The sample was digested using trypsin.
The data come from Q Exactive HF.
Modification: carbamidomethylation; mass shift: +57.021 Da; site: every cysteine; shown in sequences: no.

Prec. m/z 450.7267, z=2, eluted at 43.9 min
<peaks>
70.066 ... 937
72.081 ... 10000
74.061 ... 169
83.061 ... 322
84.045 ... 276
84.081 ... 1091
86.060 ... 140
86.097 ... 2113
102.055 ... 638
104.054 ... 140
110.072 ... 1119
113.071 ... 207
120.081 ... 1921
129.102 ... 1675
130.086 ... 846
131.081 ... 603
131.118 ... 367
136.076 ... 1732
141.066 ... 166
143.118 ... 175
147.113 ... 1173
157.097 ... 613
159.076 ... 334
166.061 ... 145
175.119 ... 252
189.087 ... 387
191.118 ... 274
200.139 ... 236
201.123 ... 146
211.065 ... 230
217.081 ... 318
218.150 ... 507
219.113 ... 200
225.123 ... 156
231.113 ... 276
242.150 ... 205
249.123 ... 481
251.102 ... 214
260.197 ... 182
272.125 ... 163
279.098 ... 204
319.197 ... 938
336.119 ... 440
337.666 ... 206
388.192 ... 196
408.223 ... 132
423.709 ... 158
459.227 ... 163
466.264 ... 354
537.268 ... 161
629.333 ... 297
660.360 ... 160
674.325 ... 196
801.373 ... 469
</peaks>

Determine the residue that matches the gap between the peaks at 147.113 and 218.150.
They sit 71.037 apart, and that matches alanine (A) (residue mass 71.037).

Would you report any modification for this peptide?
No reportable modification.

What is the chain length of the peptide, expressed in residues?
Its length is 8 residues.

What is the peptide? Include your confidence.
VGDYFTAK (confidence 99%)

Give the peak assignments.
147.11 y1, 218.15 y2, 319.20 y3, 466.26 y4, 629.33 y5, 801.37 y7, 157.10 b2, 272.13 b3, 130.09 y1-NH3, 200.14 y2-H2O, 201.12 y2-NH3, 225.12 y4-NH3++, 129.10 a2, 231.11 int FT-H2O, 249.12 int FT, 251.10 int DY-CO, 279.10 int DY, 336.12 int GDY, 72.08 imm(V), 74.06 imm(T), 84.08 imm(K-NH3), 120.08 imm(F), 136.08 imm(Y)

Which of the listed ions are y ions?
y1, y2, y3, y4, y5 and y7.

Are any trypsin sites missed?
No missed sites.

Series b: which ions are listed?
b2 and b3.

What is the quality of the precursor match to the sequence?
Calculated m/z 450.7267 implies an error of 0.0 ppm.